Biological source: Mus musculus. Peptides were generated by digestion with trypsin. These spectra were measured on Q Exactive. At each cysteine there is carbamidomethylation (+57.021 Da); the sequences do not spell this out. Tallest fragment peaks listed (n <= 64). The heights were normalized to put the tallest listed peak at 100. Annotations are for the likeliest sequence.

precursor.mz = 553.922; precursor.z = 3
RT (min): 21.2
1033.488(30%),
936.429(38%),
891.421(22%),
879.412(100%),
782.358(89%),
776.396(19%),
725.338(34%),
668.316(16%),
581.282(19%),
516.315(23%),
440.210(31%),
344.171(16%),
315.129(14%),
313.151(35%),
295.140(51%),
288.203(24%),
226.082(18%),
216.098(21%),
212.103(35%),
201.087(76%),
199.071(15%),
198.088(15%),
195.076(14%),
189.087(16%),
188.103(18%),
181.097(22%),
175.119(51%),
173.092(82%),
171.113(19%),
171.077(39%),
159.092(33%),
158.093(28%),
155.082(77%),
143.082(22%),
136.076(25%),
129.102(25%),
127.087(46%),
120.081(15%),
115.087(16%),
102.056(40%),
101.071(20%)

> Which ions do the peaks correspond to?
{"175.119": "y1", "581.282": "y4", "668.316": "y5", "725.338": "y6", "782.358": "y7", "879.412": "y8", "440.210": "y8 2+", "936.429": "y9", "1033.488": "y10", "201.087": "b2", "315.129": "b3", "158.093": "y1-NH3", "344.171": "y2-NH3", "173.092": "a2", "127.087": "internal-PG-CO", "155.082": "internal-PG", "188.103": "internal-TN-CO", "198.088": "internal-TN-H2O", "212.103": "internal-NP", "216.098": "internal-TN", "295.140": "internal-NPT-H2O", "313.151": "internal-NPT", "102.056": "imm. E", "136.076": "imm. Y", "159.092": "imm. W"}

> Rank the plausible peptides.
{"AENPTNPGPGGSGYWR": 0.99}

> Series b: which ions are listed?
b2 and b3.

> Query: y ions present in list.
y1, y4, y5, y6, y7, y8, y9 and y10.

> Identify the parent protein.
Fibrinogen alpha chain (Fga, E9PV24), residues 296 to 311 (not unique: other genes encoding it, 1).